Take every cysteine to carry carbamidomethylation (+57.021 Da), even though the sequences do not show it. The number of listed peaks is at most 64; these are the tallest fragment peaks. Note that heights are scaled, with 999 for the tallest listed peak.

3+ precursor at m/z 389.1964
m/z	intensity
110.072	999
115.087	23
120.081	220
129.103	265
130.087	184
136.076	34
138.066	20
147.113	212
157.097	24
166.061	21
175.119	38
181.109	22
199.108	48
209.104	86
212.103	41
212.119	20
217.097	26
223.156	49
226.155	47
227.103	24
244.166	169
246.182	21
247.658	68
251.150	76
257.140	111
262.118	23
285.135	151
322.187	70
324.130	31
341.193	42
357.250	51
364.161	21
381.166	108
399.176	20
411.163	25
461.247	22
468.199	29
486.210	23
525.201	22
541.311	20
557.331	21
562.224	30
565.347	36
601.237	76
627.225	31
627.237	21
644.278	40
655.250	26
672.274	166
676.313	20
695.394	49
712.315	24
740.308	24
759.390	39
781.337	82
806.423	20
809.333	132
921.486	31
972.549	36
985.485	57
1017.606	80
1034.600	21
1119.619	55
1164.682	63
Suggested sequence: HFNSDAHLPK
Posterior probability: 99%
PTMs: none | Elemental formula: C52H76N16O15 | Mass error: -0.2 ppm | Explained intensity: 77% | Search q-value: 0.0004 | Protein match: SFRICE_014130 (LOC118280960, A0A2H1WE80) | Position in protein: 128-137
Fragment matches: 110.072 -> H immonium, 120.081 -> F immonium, 129.103 -> y1-H2O, 130.087 -> y1-NH3, 147.113 -> y1, 181.109 -> internal AH-CO, 209.104 -> internal AH, 223.156 -> internal HL-CO, 226.155 -> y2-H2O, 244.166 -> y2, 247.658 -> y4++, 251.150 -> internal HL, 257.140 -> a2, 262.118 -> internal FN, 285.135 -> b2, 322.187 -> internal AHL, 324.130 -> internal DAH, 357.250 -> y3, 381.166 -> b3-H2O, 399.176 -> b3, 411.163 -> internal SDAH, 468.199 -> b4-H2O, 486.210 -> b4, 565.347 -> y5, 601.237 -> b5, 644.278 -> a6, 655.250 -> b6-NH3, 672.274 -> b6, 781.337 -> a7, 809.333 -> b7

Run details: Species listed for the study: Spodoptera frugiperda and Trichoplusia ni. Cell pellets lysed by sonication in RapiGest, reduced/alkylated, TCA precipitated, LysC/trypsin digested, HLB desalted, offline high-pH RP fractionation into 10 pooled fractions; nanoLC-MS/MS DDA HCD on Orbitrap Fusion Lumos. Conditions of this sample: strain: Sf21; material: cells; extract: tryptic peptides, high pH reversed-phase prefractionated; method: MaxQuant Andromeda peak list, HCD FTMS. Protein digestion was performed with trypsin. Multiply charged fragments may be listed at their singly charged m/z, since the data were charge-deconvoluted.